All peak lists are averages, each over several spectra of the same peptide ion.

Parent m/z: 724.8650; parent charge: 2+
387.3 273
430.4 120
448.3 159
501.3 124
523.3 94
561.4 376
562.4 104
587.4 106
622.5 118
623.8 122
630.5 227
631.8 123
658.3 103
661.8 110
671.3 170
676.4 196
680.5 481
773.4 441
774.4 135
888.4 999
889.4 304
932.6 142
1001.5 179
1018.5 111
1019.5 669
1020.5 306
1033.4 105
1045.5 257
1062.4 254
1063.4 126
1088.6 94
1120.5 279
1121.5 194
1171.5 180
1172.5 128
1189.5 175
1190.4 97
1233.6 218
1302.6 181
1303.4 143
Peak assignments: y4 (448.3), b9++ (501.3), y5 (561.4), y5 isotope (562.4), b5 (587.4), b6 (658.3), y6 (676.4), b7 (773.4), b8 (888.4), b8 isotope (889.4), b9 (1001.5), b10 (1088.6), b11-H2O (1171.5), b11 (1189.5), b11 isotope (1190.4), b12 (1302.6), b12 isotope (1303.4)
Putative peptide: RDDLSADDLSTIK
P(correct): 99%
Modifications: none
Formula: C59H101N17O25
Calculated mass: 1447.7155 Da
Matched intensity: 45%
Bonds covered: 8 of 12
Protein match: Acetyl-CoA carboxylase (cut6, P78820)
Residues: 2100-2112
Taxon: Schizosaccharomyces pombe

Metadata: Species: Schizosaccharomyces pombe. The technique used to fragment the peptides was CID. Fragment tolerance: 0.5 m/z.